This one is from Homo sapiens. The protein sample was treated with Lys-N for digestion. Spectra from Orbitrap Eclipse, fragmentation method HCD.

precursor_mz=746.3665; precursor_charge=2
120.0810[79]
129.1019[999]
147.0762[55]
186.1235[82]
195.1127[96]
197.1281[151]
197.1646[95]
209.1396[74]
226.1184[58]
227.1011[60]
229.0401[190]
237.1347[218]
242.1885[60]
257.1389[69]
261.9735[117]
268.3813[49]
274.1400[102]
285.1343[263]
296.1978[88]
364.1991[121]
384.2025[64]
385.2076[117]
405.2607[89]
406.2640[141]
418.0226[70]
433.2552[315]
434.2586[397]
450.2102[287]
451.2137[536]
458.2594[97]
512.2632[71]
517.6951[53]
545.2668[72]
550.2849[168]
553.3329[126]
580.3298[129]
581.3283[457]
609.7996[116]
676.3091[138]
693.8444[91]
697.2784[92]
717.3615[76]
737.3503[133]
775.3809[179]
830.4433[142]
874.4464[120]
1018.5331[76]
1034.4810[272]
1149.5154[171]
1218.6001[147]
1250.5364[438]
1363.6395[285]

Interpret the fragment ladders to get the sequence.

Since the precursor at m/z 746.3665 has charge 2+, its neutral mass is 1490.718 Da.

y-ion ladder, read starting at the C-terminus, from H2O plus a proton (19.018):
y? 274.1400: +255.1222 = a gap of unknown composition
y? 545.2668: +271.1268 = a gap that fits D + R (order open)
y? 676.3091: +131.0423 = M
y? 775.3809: +99.0718 = V
y? 874.4464: +99.0655 = V
y? 1034.4810: +160.0346 = C(+57.02)
y? 1149.5154: +115.0344 = D
y? 1363.6395: +214.1241 = a gap that fits L/I + T (order open)
Last y -> MH+ (whole peptide): 128.09 = K

b series, read from the N-terminus, starting from a proton (1.007):
b2 242.1885: +241.1812 = a gap that fits K + L/I (order open)
b4 458.2594: +216.0709 = a gap that fits D + T, or E + S (order open)
b6 717.3615: +259.1021 = a gap that fits C(+57.02) + V, or M + Q (order open)
b? 1218.6001: +501.2386 = a gap of unknown composition
Final b -> MH+ less water: 255.12 = a gap of unknown composition

The complement of y 1363.6395 lies 113.10 from b 242.1885: L/I
The complement of y 1149.5154 lies 101.03 from b 242.1885: T

These steps get as far as KLTDC(cam)VVM[271.1268][255.1222], leaving the gaps open. L = Leu or Ile.

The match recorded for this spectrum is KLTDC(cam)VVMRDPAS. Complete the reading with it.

RD weighs 271.128, for the gap of 271.1268.
PAS weighs 255.122, for the gap of 255.1222.
Calculated mass 1490.722 Da; observed 1490.718 Da.

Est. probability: 0.99
Interpreted peaks: 1250.54 y11 | 1363.64 y12 | 1034.48 y9 | 775.38 y7 | 1149.52 y10 | 1218.60 b10 | 676.31 y6 | 737.35 precursor-18^2+ | 874.45 y8 | 609.80 b10^2+ | 274.14 y3 | 458.26 b4 | 693.84 b12^2+ | 717.36 b6 | 545.27 y5 | 242.19 b2